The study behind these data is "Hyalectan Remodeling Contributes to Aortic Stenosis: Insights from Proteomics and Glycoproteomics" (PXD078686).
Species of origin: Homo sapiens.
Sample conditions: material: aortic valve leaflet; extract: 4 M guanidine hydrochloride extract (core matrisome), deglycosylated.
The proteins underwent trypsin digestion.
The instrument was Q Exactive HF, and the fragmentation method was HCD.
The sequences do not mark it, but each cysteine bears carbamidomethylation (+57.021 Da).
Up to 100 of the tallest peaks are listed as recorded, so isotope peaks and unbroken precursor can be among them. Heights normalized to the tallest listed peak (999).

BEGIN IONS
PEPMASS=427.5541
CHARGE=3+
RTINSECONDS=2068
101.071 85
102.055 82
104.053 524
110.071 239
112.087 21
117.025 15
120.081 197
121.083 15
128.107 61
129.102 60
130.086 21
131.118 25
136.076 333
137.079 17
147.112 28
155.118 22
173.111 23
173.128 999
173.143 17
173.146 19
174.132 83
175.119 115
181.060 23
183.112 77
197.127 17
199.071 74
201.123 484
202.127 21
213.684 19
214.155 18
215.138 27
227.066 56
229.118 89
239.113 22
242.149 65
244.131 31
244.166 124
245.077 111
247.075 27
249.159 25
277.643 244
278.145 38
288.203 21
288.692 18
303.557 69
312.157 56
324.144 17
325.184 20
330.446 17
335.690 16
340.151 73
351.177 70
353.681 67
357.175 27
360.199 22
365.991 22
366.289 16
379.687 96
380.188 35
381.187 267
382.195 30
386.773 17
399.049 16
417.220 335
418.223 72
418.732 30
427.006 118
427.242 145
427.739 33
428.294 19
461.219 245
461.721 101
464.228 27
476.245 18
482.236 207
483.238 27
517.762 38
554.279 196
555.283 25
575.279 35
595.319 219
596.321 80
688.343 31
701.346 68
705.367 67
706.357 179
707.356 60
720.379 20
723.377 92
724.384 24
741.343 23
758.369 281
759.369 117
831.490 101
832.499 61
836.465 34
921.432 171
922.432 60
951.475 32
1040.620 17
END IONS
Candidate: SLEDLQLTHN[Ammonia-loss]K, probability 75%
Neutral mass: 1279.640 Da
Assignments:
- imm(Q), 101.071
- imm(E), 102.055
- imm(H), 110.071
- y1-H2O+, 129.102
- y1-NH3+, 130.086
- y1+, 147.112
- a2+, 173.128
- a2+ M+1, 174.132
- b2-H2O+, 183.112
- LT-H2O internal, 197.127
- b2+, 201.123
- b2+ M+1, 202.127
- LQ-CO internal, 214.155
- LT internal, 215.138
- ED-H2O internal, 227.066
- DL internal, 229.118
- TH internal, 239.113
- LQ internal, 242.149
- y2+, 244.131
- ED internal, 245.077
- b3-H2O+, 312.157
- y6-NH3++, 353.681
- DLQ internal, 357.175
- y3+, 381.187
- y7++, 418.732
- y4-H2O+, 464.228
- y8++, 476.245
- y4+, 482.236
- y4+ M+1, 483.238
- y5+, 595.319
- y5+ M+1, 596.321
- y6-H2O+, 705.367
- y6-NH3+, 706.357
- y6-NH3+ M+1, 707.356
- y6+, 723.377
- y6+ M+1, 724.384
- y7+, 836.465